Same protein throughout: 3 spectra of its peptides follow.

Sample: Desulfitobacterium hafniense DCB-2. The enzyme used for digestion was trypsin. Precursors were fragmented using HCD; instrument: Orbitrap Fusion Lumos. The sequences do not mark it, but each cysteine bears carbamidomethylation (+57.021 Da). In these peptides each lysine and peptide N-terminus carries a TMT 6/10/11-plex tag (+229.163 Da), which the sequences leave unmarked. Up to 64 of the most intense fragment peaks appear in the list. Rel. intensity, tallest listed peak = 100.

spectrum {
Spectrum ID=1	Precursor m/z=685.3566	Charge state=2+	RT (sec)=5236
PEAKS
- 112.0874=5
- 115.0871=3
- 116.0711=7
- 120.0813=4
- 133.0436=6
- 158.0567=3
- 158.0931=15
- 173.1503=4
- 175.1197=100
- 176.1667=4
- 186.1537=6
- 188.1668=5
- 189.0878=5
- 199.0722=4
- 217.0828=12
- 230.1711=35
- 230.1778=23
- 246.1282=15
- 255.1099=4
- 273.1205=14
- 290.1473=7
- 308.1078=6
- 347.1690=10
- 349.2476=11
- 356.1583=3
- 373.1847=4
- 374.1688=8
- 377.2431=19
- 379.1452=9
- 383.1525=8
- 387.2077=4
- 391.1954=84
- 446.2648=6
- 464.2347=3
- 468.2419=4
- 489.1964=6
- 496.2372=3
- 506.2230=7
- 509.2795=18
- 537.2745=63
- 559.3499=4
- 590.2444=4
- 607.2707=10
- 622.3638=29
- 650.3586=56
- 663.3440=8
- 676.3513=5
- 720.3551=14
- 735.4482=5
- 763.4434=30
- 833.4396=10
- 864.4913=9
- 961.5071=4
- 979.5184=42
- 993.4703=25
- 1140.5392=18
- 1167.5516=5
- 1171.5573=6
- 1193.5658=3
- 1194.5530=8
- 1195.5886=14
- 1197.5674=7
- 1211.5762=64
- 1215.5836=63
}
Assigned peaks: y1 +R 175.1197, y2 +D 290.1473, y3 +T 391.1954, y4 +D 506.2230, y5 +T 607.2707, y6 +I 720.3551, y7 +I 833.4396, y8 +C 993.4703, b1 +F 377.2431, b2 +C 537.2745, b3 +I 650.3586, b4 +I 763.4434, b5 +T 864.4913, b6 +D 979.5184, b8 +TD 1195.5886, y1-NH3 158.0931, y2-NH3 273.1205, y3-H2O 373.1847, y3-NH3 374.1688, y4-NH3 489.1964, y5-NH3 590.2444, b6-H2O 961.5071, a1 349.2476, a2 509.2795, a3 622.3638, a4 735.4482, p-H2O 2+ 676.3513, int(TD-CO) 189.0878, int(TD-H2O) 199.0722, int(TD) 217.0828, int(CII) 387.2077, imm R-NH3 112.0874, imm F 120.0813, imm C(cam) 133.0436, tag ion 230.1711
Leading candidate: FCIITDTDR (confidence 0.99)

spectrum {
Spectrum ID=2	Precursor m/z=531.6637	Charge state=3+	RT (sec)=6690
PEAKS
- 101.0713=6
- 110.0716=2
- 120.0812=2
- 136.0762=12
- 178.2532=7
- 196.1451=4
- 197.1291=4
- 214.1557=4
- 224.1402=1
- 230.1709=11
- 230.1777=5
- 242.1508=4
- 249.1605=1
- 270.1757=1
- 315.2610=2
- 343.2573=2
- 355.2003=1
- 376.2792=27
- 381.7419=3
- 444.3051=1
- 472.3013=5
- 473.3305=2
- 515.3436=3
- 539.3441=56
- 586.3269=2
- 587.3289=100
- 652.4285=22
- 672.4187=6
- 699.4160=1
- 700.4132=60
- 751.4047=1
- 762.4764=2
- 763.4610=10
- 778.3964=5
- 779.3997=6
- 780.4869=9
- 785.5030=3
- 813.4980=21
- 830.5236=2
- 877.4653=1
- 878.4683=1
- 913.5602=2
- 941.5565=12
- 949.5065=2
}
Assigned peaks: y1 +K 376.2792, y2 +Y 539.3441, y2 2+ 270.1757, y3 +I 652.4285, y4 +Q 780.4869, b1 +L 343.2573, b2 +E 472.3013, b3 +D 587.3289, b4 +I 700.4132, b5 +I 813.4980, b6 +Q 941.5565, y4-H2O 762.4764, y4-NH3 763.4610, a1 315.2610, a2 444.3051, a4 672.4187, a5 785.5030, a6 913.5602, int(IQ-CO) 214.1557, int(IQ) 242.1508, imm Q 101.0713, imm Y 136.0762, tag ion 230.1709
Leading candidate: LEDIIQIYK (confidence 0.99)

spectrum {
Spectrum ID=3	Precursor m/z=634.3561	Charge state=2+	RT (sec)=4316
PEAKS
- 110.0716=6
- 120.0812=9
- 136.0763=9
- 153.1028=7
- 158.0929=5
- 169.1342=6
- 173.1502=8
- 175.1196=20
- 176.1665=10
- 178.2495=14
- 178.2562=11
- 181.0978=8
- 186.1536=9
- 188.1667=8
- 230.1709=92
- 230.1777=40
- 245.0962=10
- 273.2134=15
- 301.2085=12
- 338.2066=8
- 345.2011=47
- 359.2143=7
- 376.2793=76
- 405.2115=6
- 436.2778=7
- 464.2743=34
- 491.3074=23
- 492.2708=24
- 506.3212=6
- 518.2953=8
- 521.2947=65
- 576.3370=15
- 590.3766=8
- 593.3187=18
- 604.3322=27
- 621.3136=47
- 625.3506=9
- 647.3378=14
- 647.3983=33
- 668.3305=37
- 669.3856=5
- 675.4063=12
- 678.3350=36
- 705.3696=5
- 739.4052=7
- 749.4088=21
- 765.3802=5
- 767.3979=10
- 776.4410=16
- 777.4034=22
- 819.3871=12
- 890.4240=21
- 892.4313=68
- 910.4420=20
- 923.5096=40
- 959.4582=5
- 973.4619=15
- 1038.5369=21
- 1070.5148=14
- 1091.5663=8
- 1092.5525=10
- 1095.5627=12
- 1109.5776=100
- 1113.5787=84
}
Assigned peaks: y1 +K 376.2793, y2 +D 491.3074, y3 +V 590.3766, y4 +G 647.3983, y5 +E 776.4410, y6 +F 923.5096, b1 +D 345.2011, b2 +F 492.2708, b3 +E 621.3136, b4 +G 678.3350, b5 +V 777.4034, b6 +D 892.4313, a2 464.2743, a3 593.3187, a5 749.4088, p-H2O 2+ 625.3506, imm F 120.0812, tag ion 230.1709
Leading candidate: DFEGVDK (confidence 0.99)

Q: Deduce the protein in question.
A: Iron-containing alcohol dehydrogenase (Dhaf_0514, B8FUT5).

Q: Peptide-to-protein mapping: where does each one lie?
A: DFEGVDK (123-129), FCIITDTDR (153-161), LEDIIQIYK (376-384).

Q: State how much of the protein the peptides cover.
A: That is 25 of 387 residues, so 6%.